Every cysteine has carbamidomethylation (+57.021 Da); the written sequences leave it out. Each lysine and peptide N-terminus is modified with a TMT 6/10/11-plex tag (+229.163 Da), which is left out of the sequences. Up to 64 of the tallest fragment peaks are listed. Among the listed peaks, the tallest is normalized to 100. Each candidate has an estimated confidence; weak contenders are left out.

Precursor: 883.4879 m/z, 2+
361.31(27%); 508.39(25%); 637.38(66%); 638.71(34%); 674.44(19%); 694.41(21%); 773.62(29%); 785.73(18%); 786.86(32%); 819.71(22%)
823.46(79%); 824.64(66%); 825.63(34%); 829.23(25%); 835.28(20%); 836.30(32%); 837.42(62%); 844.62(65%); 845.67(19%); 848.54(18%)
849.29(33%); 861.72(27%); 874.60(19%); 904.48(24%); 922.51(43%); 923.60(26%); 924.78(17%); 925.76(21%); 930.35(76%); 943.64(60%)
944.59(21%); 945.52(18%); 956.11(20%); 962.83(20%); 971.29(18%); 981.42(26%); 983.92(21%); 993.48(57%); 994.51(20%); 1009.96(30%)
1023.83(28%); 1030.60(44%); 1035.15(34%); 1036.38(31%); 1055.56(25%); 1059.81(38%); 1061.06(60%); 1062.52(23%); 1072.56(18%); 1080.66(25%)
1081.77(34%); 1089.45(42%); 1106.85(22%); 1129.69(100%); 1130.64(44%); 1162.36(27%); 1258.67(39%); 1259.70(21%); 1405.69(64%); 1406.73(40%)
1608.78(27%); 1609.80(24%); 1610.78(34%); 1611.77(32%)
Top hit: MFEGEVASLTAILR [near certain]
Mods: only the fixed ones; Share of listed intensity explained: 46%; Source protein: protein-ribulosamine 3-kinase (FN3KRP, Q0P592); Position in protein: 51-64
Matched peaks:
y7+: 773.62
y8+: 844.62
y9+: 943.64
y10+: 1072.56
y11+: 1129.69
y12+: 1258.67
y13+: 1405.69
b1+: 361.31
b2+: 508.39
b3+: 637.38
b4+: 694.41
b5+: 823.46
b6+: 922.51
b7+: 993.48
b8+: 1080.66
y10-NH3+: 1055.56
b6-H2O+: 904.48
b8-H2O+: 1062.52
prec-H2O++: 874.60
y8+ iso1: 845.67
b6+ iso1: 923.60
y9+ iso1: 944.59
b7+ iso1: 994.51
y11+ iso1: 1130.64
y12+ iso1: 1259.70
y13+ iso1: 1406.73

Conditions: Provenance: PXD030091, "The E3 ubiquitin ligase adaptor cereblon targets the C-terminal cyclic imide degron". Species listed for the study: Homo sapiens and Bos taurus. Experimental condition: material: eye lens; extract: tryptic peptides, high-pH reversed-phase fraction; fraction: 4. Digestion enzyme: trypsin. Which instrument and fragmentation? Orbitrap Fusion Lumos and CID. MS2 resolution: low (0.5 m/z tolerance).